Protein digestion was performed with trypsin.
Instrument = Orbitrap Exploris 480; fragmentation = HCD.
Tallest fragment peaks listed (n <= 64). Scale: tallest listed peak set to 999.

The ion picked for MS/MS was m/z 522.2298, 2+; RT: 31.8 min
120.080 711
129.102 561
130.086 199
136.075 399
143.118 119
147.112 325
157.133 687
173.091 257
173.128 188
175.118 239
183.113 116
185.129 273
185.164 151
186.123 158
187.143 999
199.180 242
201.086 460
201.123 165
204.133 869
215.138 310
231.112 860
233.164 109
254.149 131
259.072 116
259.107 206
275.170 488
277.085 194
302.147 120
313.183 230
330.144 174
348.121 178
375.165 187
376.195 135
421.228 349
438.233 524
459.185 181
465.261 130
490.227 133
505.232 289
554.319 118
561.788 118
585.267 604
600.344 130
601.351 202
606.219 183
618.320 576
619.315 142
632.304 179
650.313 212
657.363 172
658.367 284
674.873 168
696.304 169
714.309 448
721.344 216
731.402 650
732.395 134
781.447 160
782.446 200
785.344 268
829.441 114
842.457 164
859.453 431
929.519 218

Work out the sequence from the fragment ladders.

The neutral mass is 1042.445 Da for the 2+ precursor at m/z 522.2298.

y series | from C-terminus | start H2O + H+ (19.018):
y1 147.112: +128.094 = K
y2 204.133: +57.021 = G
y3 275.170: +71.037 = A
y4 438.233: +163.063 = Y
y5 585.267: +147.034 = M(+15.99)
y6 714.309: +129.042 = E
y7 785.344: +71.035 = A
Mass difference, last y ion to MH+: 258.11 = unidentified residues

b series from the N-terminal end, starting value H+ (1.007):
b2 259.107: +258.100 = perhaps E + E
b3 330.144: +71.037 = A
b4 459.185: +129.041 = E
b5 606.219: +147.034 = M(+15.99)

Partial sequence: (258.100 Da)AEM[+15.9949]YAGK.

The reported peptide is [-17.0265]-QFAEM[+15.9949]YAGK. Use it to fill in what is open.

[-17.0265]-QF accounts for the 258.100 gap (calc. 258.100).
The peptide's calculated mass is 1042.443 Da.

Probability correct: 0.99
Labelled peaks: 204.133 y(2)+ | 231.112 a(2)+ | 120.080 Imm-F | 585.267 y(5)+ | 129.102 y(1)-H2O+ | 438.233 y(4)+ | 275.170 y(3)+ | 714.309 y(6)+ | 136.075 Imm-Y | 147.112 y(1)+ | 785.344 y(7)+ | 721.344 y(7)-CH4SO+ | 650.313 y(6)-CH4SO+ | 259.107 b(2)+ | 130.086 y(1)-NH3+ | 606.219 b(5)+ | 459.185 b(4)+ | 348.121 internal AEM[+15.9949] | 330.144 b(3)+ | 696.304 y(6)-H2O+ | 186.123 y(2)-H2O+ | 490.227 prec-CH4SO++ | 302.147 a(3)+